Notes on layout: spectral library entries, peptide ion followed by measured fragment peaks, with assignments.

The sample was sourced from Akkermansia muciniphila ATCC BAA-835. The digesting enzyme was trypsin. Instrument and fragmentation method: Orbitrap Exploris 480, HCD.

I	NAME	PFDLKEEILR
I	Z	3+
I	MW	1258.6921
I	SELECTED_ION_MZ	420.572
659.371(100) [y5] 129.102(75) 581.826(68) [y9++] 360.155(55) [b3]
530.329(54) [y4] 450.779(42) [y7++] 787.467(38) [y6] 508.292(35) [y8++]
217.133(34) [a2] 394.237(32) [y6++] 401.287(29) [y3] 175.119(22) [y1]
120.081(16) [Imm-F] 288.203(16) [y2] 263.102(15) [FD internal] 641.361(14) [y5-H2O]
900.553(12) [y7] 572.823(11) [y9-H2O++] 245.128(10) [b2] 201.123(9)
445.245(9) [a4] 242.186(9) [LK internal] 473.238(8) [b4] 385.722(7) [y6-NH3++]
633.324(7) 102.055(6) [Imm-E] 365.691(6) [b6++] 235.108(5) [FD-CO internal]
271.176(5) [y2-NH3] 441.774(5) [y7-H2O++] 1015.582(5) [y8] 512.319(5) [y4-H2O]
195.112(4) 615.305(4) 414.900(4) 136.076(4)
486.255(4) [DLKE internal] 356.687(4) [b6-H2O++] 499.786(4) [y8-H2O++ 13C] 430.213(3) [b7++]
499.287(3) [y8-H2O++] 742.452(3) 468.246(3) 376.185(3) [FDL internal]
762.363(3) 372.176(3) [EEI internal] 416.215(3) 371.228(2) [LKE internal]
530.432(2) 158.093(2) [y1-NH3] 669.354(2) 490.271(2)
241.082(2) 351.693(2) 354.165(2) [EEI-H2O internal] 288.168(2)
614.310(2) 513.311(2) 217.096(2) 399.224(2)
883.534(2) 360.213(2) 859.434(2) 322.139(2)
Confidence: near certain

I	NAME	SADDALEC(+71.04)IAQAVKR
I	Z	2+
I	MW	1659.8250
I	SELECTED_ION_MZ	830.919
1088.587(100) [y9] 959.546(85) [y8] 816.423(82) 244.165(69)
672.415(54) [y6] 1201.672(45) [y10] 773.879(40) 328.186(36)
171.149(35) 952.558(32) 199.144(32) 460.166(31) [b5]
785.503(30) [y7] 755.432(26) 175.119(24) [y1] 952.055(24)
601.367(24) 129.102(24) 442.156(23) [b5-H2O] 1314.777(22)
1082.558(22) 389.131(22) [b4] 636.858(20) [y11++] 512.271(17)
473.320(17) [y4] 751.884(16) [y13++] 822.416(16) [parent-H2O++ 13C] 589.332(15)
694.371(14) [y12++] 936.515(14) 159.076(14) [b2] 476.251(13)
1071.596(13) 573.249(13) [b6] 302.098(12) [ADD internal] 821.917(12) [parent-H2O++]
371.122(11) [b4-H2O] 303.213(11) [y2] 1272.709(11) [y11] 274.103(11) [b3]
555.238(10) [b6-H2O] 402.282(10) [y3] 147.112(10) 967.584(10)
131.081(10) [a2] 854.498(10) 1001.031(10) 1022.449(10)
759.875(10) 459.227(9) 101.071(9) [Imm-Q] 1148.686(9)
226.155(9) 432.172(9) [a5] 702.291(9) [b7] 1146.634(8)
120.081(8) 260.107(8) 1007.574(8) 571.321(8)
460.240(8) 773.383(7) 885.001(7) 545.246(7)
Confidence: very likely

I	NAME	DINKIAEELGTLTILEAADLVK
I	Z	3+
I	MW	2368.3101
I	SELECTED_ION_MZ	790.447
858.494(100) [y8] 745.409(81) [y7] 1072.622(68) [y10] 129.102(57) [y1-H2O]
971.583(47) [y9] 913.470(35) [b8] 616.368(32) [y6] 1026.547(30) [b9]
545.328(27) [y5] 584.333(27) [b5] 201.124(26) [a2] 1166.596(26) [b11-H2O]
474.293(25) [y4] 1380.740(24) [b13-H2O] 784.426(24) [b7] 1184.620(21) [b11]
690.871(21) [b13-H2O++] 681.866(20) 471.256(20) [b4] 1185.639(19)
1167.624(19) 655.374(19) [b6] 215.140(18) [TL internal] 1083.563(18) [b10]
699.876(16) [b13++] 930.482(16) 640.356(16) [b12-H2O++] 187.145(15) [TL-CO internal]
593.315(15) 130.086(15) [y1-NH3] 542.284(15) [b10++] 1117.539(14)
199.181(14) [IL-CO internal] 583.804(14) [b11-H2O++] 626.348(13) 570.308(13)
685.357(13) 246.182(13) [y2] 147.113(13) [y1] 1766.649(13)
136.076(13) 110.071(12) 785.420(12) 931.455(12)
597.320(12) 936.482(11) 734.407(11) 1001.521(11)
355.200(11) 254.148(11) 803.431(11) 227.176(11) [IL internal]
784.738(10) 120.081(10) 785.106(10) 758.414(10)
197.128(10) [TL-H2O internal] 201.085(10) [AE internal] 956.514(9) 104.053(9)
396.302(9) 187.073(9) [AD internal] 234.302(9) 159.077(9) [GT internal]
Confidence: near certain